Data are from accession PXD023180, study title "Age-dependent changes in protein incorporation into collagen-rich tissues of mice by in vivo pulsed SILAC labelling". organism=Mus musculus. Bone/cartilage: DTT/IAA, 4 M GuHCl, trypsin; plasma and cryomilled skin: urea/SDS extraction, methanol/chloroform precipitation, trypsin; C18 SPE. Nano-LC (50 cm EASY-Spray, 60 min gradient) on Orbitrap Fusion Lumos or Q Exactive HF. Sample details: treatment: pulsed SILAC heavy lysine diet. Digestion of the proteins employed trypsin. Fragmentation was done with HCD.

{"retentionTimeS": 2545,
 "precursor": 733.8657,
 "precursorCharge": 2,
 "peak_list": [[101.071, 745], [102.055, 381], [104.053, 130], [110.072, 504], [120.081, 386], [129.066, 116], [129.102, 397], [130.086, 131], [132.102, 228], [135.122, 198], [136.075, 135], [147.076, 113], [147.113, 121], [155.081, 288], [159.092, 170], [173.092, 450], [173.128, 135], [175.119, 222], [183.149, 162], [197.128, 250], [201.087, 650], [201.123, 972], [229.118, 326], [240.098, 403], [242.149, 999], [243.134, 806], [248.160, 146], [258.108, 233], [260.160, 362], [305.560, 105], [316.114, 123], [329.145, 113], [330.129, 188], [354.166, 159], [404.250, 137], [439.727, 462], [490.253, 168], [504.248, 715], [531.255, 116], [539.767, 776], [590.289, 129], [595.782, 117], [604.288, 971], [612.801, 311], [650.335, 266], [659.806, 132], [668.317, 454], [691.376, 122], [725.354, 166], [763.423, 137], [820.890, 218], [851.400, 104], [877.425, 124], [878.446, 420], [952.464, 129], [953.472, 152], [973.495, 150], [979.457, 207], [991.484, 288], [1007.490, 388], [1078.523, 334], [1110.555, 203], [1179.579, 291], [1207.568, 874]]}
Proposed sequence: DLQHRLDEAEQL (confidence 50%) or DLQHRLDEAEQI (confidence 50%)
Peaks accounted for, assuming the first: imm. Q (101.071); imm. E (102.055); imm. H (110.072); y1+ (132.102); internal-EA-CO (173.092); internal-EA (201.087); a2+ (201.123); b2+ (229.118); internal-EQ-H2O (240.098); y2-H2O+ (242.149); y2-NH3+ (243.134); internal-EQ (258.108); y2+ (260.160); internal-DEA (316.114); internal-AEQ (329.145); internal-EAE (330.129); b7++ (439.727); b8++ (504.248); b9-NH3++ (531.255); b9++ (539.767); b10++ (604.288); b5+ (650.335); b11-NH3++ (659.806); b11++ (668.317); p-NH3++ (725.354); b6+ (763.423); b7+ (878.446); y8+ (973.495); b8+ (1007.490); b9+ (1078.523); y9+ (1110.555); a10+ (1179.579); b10+ (1207.568)